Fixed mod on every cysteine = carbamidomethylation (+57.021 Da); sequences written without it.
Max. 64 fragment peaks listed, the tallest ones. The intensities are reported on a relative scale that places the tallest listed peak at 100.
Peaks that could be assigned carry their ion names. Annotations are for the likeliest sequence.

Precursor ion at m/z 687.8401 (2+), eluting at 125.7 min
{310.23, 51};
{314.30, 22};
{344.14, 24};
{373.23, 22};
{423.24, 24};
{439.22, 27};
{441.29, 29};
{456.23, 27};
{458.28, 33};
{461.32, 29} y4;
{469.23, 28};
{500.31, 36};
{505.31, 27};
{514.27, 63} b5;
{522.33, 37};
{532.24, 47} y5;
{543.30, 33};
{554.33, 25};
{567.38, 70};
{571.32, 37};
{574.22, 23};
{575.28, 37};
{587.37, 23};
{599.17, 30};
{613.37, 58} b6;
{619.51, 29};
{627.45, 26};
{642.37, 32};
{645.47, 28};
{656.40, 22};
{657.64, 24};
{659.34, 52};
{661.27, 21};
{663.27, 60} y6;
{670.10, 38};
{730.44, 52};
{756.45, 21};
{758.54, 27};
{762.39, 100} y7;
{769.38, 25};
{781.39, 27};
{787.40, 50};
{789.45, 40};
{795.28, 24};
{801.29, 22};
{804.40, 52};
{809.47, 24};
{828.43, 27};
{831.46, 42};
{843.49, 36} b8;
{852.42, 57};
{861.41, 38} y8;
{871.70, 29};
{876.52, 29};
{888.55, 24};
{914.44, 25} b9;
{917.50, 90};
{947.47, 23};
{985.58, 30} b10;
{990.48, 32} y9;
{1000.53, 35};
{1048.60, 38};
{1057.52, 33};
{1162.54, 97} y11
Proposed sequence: IVGDEVVMAAYAH [high, 99%]
Calculated monoisotopic mass: 1373.6649 Da
Bonds covered: 8 of 12
Protein: 60S ribosomal protein L5, putative (CGC20_0095, A0A3Q8IJC5)
Protein's organism: Leishmania donovani
Precursor neutral mass: 1373.666 Da
Specificity: one end was not made by the enzyme
Stretches of unproven order: I1-V2, G3-D4, Y11-H13

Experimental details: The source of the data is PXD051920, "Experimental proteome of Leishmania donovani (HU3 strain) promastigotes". Taxonomy: Leishmania donovani. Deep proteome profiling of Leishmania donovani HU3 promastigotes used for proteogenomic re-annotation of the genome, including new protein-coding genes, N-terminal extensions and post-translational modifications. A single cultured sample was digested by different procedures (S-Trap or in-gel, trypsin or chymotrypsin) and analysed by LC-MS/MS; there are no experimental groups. The sample: strain: HU3; material: promastigote cells; time: mid-logarithmic growth phase; medium: RPMI with 10% fetal bovine serum and hemin. Protease used: trypsin. Acquisition was done on LTQ Orbitrap Velos. Fragment masses are of low resolution, good to about 0.5 m/z.